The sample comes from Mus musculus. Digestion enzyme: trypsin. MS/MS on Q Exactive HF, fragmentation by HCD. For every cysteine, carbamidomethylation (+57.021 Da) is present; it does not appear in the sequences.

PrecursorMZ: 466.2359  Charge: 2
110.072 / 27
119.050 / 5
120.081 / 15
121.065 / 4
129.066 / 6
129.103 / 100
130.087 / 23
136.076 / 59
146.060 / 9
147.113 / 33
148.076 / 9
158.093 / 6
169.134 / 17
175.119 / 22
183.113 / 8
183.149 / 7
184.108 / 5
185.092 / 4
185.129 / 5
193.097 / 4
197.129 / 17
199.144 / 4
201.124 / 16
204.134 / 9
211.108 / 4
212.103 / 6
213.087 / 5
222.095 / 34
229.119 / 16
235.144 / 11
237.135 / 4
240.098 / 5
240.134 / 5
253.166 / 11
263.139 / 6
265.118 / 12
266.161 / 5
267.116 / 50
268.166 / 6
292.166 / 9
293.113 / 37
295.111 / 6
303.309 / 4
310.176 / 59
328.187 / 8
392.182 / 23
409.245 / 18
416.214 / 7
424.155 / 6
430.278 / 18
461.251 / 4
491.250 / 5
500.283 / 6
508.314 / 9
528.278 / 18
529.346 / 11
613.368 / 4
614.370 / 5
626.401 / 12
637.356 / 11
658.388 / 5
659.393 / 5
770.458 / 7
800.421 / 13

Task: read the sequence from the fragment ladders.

The 2+ precursor at m/z 466.2359 corresponds to a neutral mass of 930.457 Da.

For the y series, read from the C-terminus and start from water plus a proton (19.018):
y1 147.113: +128.095 = K
y2 310.176: +163.063 = Y
y3 409.245: +99.069 = V
y4 508.314: +99.069 = V
y5 637.356: +129.042 = E
y6 800.421: +163.065 = Y
The whole peptide (MH+) lies 131.04 above the last y ion, matching M

Beginning at a proton (1.007), read the b ions from the N-terminus:
b2 295.111: +294.104 = possibly F + M(+15.99), or M + Y
b3 424.155: +129.044 = E

Peptide match MYEVVYK; calc. mass 930.452 Da.

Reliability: 0.99
Fragment ions:
129.10,y1-H2O
130.09,y1-NH3
136.08,imm. Y
147.11,y1
267.12,a2
292.17,y2-H2O
295.11,b2
310.18,y2
328.19,internal EVV
392.18,internal YEV
409.25,y3
424.16,b3
491.25,internal YEVV
508.31,y4
637.36,y5
800.42,y6
Probably mixed in: LREELKPVALAR, 3+, precursor 465.62. Ions: y1 175.12, y4 430.28, b4 528.28, y5 529.35, y6 626.40